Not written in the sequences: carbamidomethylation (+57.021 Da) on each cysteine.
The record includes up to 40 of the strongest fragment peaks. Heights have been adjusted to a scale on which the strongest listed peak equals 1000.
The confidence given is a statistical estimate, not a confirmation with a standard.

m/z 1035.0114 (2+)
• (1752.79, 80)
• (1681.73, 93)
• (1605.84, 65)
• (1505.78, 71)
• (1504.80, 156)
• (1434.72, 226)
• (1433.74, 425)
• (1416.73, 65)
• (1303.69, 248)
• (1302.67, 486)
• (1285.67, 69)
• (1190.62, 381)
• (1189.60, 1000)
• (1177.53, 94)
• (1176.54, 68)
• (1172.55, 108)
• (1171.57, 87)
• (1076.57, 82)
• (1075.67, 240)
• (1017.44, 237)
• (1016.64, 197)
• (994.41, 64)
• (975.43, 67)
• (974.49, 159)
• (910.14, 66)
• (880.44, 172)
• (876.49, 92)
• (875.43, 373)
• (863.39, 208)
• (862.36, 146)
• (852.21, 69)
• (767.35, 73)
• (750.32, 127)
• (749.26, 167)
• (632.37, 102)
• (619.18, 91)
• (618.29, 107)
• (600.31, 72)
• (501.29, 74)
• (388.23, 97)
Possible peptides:
1. SYVNTAMINTVNEMLAAAR 99%
Formula: C87H145N25O29S2
Calculated monoisotopic mass: 2068.0081 Da
Protein match: Fe-assimilating protein 1 (h43, Q9LD42)
Position in protein: 210-228
Species: Chlamydomonas reinhardtii
Neutral mass: 2068.008 Da
Annotation: 388.23 is y4; 501.29 is y5; 632.37 is y6; 875.43 is y8; 974.49 is y9; 1075.67 is y10; 1189.60 is y11; 1302.67 is y12; 1433.74 is y13; 1504.80 is y14; 1605.84 is y15; 910.14 is y17(2+); 767.35 is b7; 880.44 is b8; 994.41 is b9; 1681.73 is b15; 1752.79 is b16; 1171.57 is y11-H2O; 1172.55 is y11-NH3; 1285.67 is y12-NH3; 1416.73 is y13-NH3; 618.29 is b6-H2O; 749.26 is b7-H2O; 862.36 is b8-H2O; 863.39 is b8-NH3; 1176.54 is b11-H2O; 1177.53 is b11-NH3; 876.49 is y8 M+1; 975.43 is y9 M+1; 1076.57 is y10 M+1; 1190.62 is y11 M+1; 1303.69 is y12 M+1; 1434.72 is y13 M+1; 1505.78 is y14 M+1

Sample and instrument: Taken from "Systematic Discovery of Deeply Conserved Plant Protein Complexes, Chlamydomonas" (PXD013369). The sample is from Chlamydomonas reinhardtii. Co-fractionation mass spectrometry (CF-MS) of Chlamydomonas reinhardtii native protein extracts, used to find conserved plant protein complexes. Whole-organism extract of strain UTEX 90 was separated by size exclusion and by ion exchange chromatography. An attempted nuclear extract of the cell-wall-less strain UTEX 2337 was separated by size exclusion. Each fraction was analysed by LC-MS/MS. Recorded for this sample: run type: fraction series; strain: UTEX 2337 (cell wall-less); material: whole cells; extract: nuclear extract (CelLytic PN kit); method: size exclusion fractionation (BioSep-SEC-s4000), Orbitrap Fusion; fraction: 14. The peptides result from digestion with trypsin. The fragment scans are low resolution (about ±0.5 m/z).